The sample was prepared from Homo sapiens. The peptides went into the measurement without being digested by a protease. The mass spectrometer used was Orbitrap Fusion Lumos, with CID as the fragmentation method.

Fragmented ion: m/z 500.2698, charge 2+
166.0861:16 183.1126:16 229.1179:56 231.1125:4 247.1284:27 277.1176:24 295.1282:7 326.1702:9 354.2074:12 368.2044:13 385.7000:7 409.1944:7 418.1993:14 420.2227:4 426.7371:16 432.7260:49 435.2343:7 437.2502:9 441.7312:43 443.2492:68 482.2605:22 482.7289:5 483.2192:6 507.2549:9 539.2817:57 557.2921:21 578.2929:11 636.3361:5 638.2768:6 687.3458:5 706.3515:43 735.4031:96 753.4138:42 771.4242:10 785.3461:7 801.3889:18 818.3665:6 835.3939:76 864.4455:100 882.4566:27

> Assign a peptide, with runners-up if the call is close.
EVKAEPVEV - 95%

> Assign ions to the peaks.
247.1284 y2, 443.2492 y4, 771.4242 y7, 229.1179 b2, 557.2921 b5, 753.4138 b7, 882.4566 b8, 441.7312 b8(2+), 539.2817 b5-H2O, 636.3361 b6-H2O, 735.4031 b7-H2O, 368.2044 b7-H2O(2+), 864.4455 b8-H2O, 432.7260 b8-H2O(2+), 326.1702 internal EPV
Likely co-fragmented peptide: KSFGSAQEF [z=2] - 166.0861 y1, 295.1282 y2, 420.2227 b4, 507.2549 b5, 578.2929 b6, 638.2768 y6, 706.3515 b7, 785.3461 y7, 835.3939 b8